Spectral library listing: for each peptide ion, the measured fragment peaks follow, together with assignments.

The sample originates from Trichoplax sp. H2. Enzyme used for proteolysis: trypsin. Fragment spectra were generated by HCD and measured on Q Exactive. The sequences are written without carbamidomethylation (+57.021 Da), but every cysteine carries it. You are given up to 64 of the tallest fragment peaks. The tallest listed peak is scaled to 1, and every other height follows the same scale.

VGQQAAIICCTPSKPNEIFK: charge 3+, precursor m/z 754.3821
120.081, 0.852 [imm(F)];
129.066, 0.222;
129.102, 0.770 [a2];
130.086, 0.488 [y1-NH3];
133.043, 0.298 [imm(C(cam))];
136.075, 0.389;
147.113, 0.380 [y1];
157.097, 0.695 [b2];
167.081, 0.318;
175.106, 0.130;
175.120, 0.423;
185.092, 0.627;
186.087, 0.298;
190.053, 0.121;
200.102, 0.137;
201.123, 0.321;
203.103, 0.337;
227.065, 0.132;
230.080, 0.135;
239.113, 0.147;
240.097, 0.253;
243.109, 0.290;
243.132, 0.210;
244.092, 0.130;
256.164, 0.297 [internal AAI];
261.121, 0.115;
266.149, 0.812;
274.121, 0.262;
284.160, 0.760;
285.155, 0.418 [b3];
294.181, 0.579 [y2];
297.118, 0.139;
302.182, 0.137;
311.104, 0.139;
311.135, 0.278;
313.186, 0.127 [internal PSK];
314.143, 0.142 [internal GQQ];
361.184, 0.640;
369.249, 0.251 [internal AAII];
397.244, 0.277;
511.322, 0.140;
590.257, 0.123;
653.324, 0.590 [internal PSKPNE];
691.299, 0.360;
699.376, 0.117;
740.847, 0.333 [y12^2];
747.409, 0.437 [y6];
797.387, 0.375 [y13^2];
838.366, 0.585;
849.402, 0.112;
889.445, 0.314 [y15^2];
909.405, 1.000;
924.968, 0.196 [y16^2];
936.433, 0.280;
968.438, 0.294;
1022.487, 0.831;
1059.584, 0.719 [y9];
1060.569, 0.360;
1081.519, 0.244 [y19^2];
1083.495, 0.262 [b10-H2O];
1121.541, 0.277;
1208.565, 0.127;
1305.625, 0.296;
1480.664, 0.313 [y12]
Reliability: 0.99

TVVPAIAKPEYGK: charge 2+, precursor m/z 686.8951
96.757, 0.087;
101.071, 0.104;
102.055, 0.075 [imm(E)];
120.081, 0.057;
129.102, 0.188 [y1-H2O];
130.086, 0.086 [y1-NH3];
136.076, 0.095 [imm(Y)];
141.102, 0.110 [internal PA-CO];
145.097, 0.082;
147.112, 0.070 [y1];
157.061, 0.020;
169.097, 0.229 [internal PA];
169.133, 0.036 [internal VP-CO];
173.092, 0.034;
173.128, 0.515 [a2];
175.118, 0.037;
185.092, 0.024;
185.164, 0.109;
186.148, 0.021;
187.108, 0.030 [y2-NH3];
197.128, 0.033 [internal VP];
200.139, 0.026 [internal AK];
201.123, 1.000 [b2];
204.134, 0.026 [y2];
213.160, 0.025;
215.102, 0.030;
215.141, 0.017;
228.093, 0.021;
255.015, 0.021;
255.169, 0.036;
258.142, 0.017;
267.579, 0.019;
268.161, 0.021;
282.180, 0.100 [b3-H2O];
300.191, 0.112 [b3];
325.224, 0.020;
353.217, 0.112 [internal PAIA];
367.197, 0.028 [y3];
373.207, 0.021;
397.242, 0.028 [b4];
410.935, 0.018;
450.228, 0.017;
481.309, 0.074 [internal PAIAK];
488.775, 0.070 [y9^2];
537.303, 0.837 [y10^2];
586.833, 0.091 [y11^2];
593.293, 0.165 [y5];
620.312, 0.033;
721.385, 0.038 [y6];
792.418, 0.095 [y7];
822.883, 0.030;
823.369, 0.019;
828.544, 0.018;
831.881, 0.024;
882.405, 0.027;
896.909, 0.028;
905.500, 0.080 [y8];
933.454, 0.022;
944.437, 0.021;
952.488, 0.030;
976.534, 0.033 [y9];
1059.488, 0.019;
1073.599, 0.453 [y10];
1172.644, 0.027 [y11]
Reliability: 0.99

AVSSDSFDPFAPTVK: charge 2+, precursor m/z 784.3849
120.081, 0.435 [imm(F)];
129.102, 0.142 [y1-H2O];
136.075, 0.414;
143.118, 1.000 [a2];
147.113, 0.143 [y1];
157.059, 0.069 [internal SS-H2O];
169.098, 0.063 [internal AP];
171.075, 0.053;
171.113, 0.630 [b2];
173.128, 0.069;
175.071, 0.111 [internal SS];
175.119, 0.143;
181.097, 0.110;
185.165, 0.082;
186.090, 0.060;
187.108, 0.091 [internal VS];
207.114, 0.066 [internal SF-CO];
227.176, 0.073;
232.140, 0.068;
235.108, 0.087 [internal SF];
240.098, 0.075;
240.132, 0.102 [b3-H2O];
258.110, 0.070;
258.143, 0.077 [b3];
272.088, 0.115 [internal SSD-H2O];
283.143, 0.070;
290.098, 0.114 [internal SSD];
298.213, 0.080;
322.223, 0.061;
400.252, 0.075;
426.268, 0.068 [y4-H2O];
444.281, 0.831 [y4];
515.320, 0.108 [y5];
534.252, 0.071;
692.385, 0.470;
759.437, 0.843 [y7];
869.521, 0.360;
1013.573, 0.145;
1021.536, 0.092 [y9];
1108.570, 0.082 [y10];
1160.085, 0.090;
1223.591, 0.071 [y11];
1252.636, 0.072;
1310.670, 0.073;
1311.660, 0.099;
1397.651, 0.119 [y13]
Reliability: 0.99

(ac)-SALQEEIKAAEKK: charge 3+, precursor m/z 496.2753
104.053, 0.058;
110.071, 0.054;
120.081, 0.158;
129.066, 0.046;
129.102, 1.000 [y1-H2O];
130.050, 0.164 [b1];
130.086, 0.305 [y1-NH3];
131.118, 0.068;
147.113, 0.507 [y1];
155.082, 0.048;
157.133, 0.687 [internal AL-CO];
158.100, 0.141;
175.119, 0.166;
183.076, 0.587 [b2-H2O];
185.128, 0.185 [internal AL];
185.165, 0.054;
191.081, 0.061;
197.129, 0.048;
201.087, 0.060 [b2];
203.121, 0.409;
208.108, 0.150;
215.138, 0.049;
225.123, 0.063;
231.116, 0.046;
240.098, 0.060 [internal QE-H2O];
240.134, 0.052;
241.081, 0.060;
242.150, 0.197 [internal LQ];
242.187, 0.047 [internal IK];
254.148, 0.063;
255.146, 0.067;
257.197, 0.047 [y2-H2O];
258.107, 0.131 [internal QE];
272.172, 0.256;
275.207, 0.399 [y2];
286.178, 0.056 [a3];
314.170, 0.112 [b3];
356.127, 0.263;
387.151, 0.050 [internal QEE];
419.239, 0.159;
449.770, 0.056 [y8-H2O^2];
455.250, 0.647;
475.287, 0.108 [y4];
487.250, 0.281;
505.271, 0.114;
506.272, 0.283;
514.291, 0.132 [y9-H2O^2];
514.786, 0.046 [y9-NH3^2];
523.297, 0.180 [y9^2];
528.316, 0.102 [y5-H2O];
546.327, 0.234 [y5];
560.312, 0.067;
569.805, 0.205;
578.321, 0.587 [y10-H2O^2];
578.816, 0.789 [y10-NH3^2];
587.327, 0.380 [y10^2];
619.354, 0.174;
643.867, 0.313 [y11^2];
674.416, 0.141 [y6];
679.386, 0.170 [y12^2];
702.387, 0.115;
760.435, 0.256;
916.547, 0.066 [y8];
1045.580, 0.140 [y9]
Reliability: 0.99

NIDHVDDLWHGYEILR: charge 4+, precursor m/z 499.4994
141.102, 0.316;
147.112, 0.175;
155.117, 0.272;
158.091, 0.198 [y1-NH3];
159.091, 0.541 [imm(W)];
173.127, 0.329;
175.118, 1.000 [y1];
183.112, 0.229;
195.086, 0.132;
197.128, 0.132;
200.138, 0.645 [a2];
201.123, 0.250;
209.102, 0.287;
215.138, 0.167;
225.097, 0.129;
228.133, 0.131 [b2];
233.163, 0.237;
235.081, 0.135;
240.133, 0.221;
243.133, 0.165;
252.108, 0.304;
253.091, 0.570;
261.108, 0.330;
271.174, 0.141 [y2-NH3];
288.201, 0.862 [y2];
304.175, 0.133;
322.186, 0.280;
324.143, 0.188;
347.180, 0.077;
352.160, 0.162 [internal DHV];
365.191, 0.147;
388.228, 0.277;
389.247, 0.197;
401.284, 0.490 [y3];
424.222, 0.078;
435.269, 0.165;
444.238, 0.696 [y7^2];
445.255, 0.152;
446.164, 0.186;
467.185, 0.188 [internal DHVD];
478.275, 0.139;
517.270, 0.849;
518.284, 0.388;
528.764, 0.080 [y8-NH3^2];
529.268, 0.170;
530.327, 0.146 [y4];
537.278, 0.216 [y8^2];
551.608, 0.147 [y13^3];
584.277, 0.081;
589.953, 0.295 [y14^3];
607.316, 0.292;
621.332, 0.734;
630.353, 0.805;
631.368, 0.335;
693.386, 0.166 [y5];
695.296, 0.131;
720.400, 0.384;
750.297, 0.113;
750.413, 0.913 [y6];
758.380, 0.159 [y12^2];
760.416, 0.191;
777.419, 0.520;
867.467, 0.131;
887.471, 0.384 [y7]
Reliability: 0.99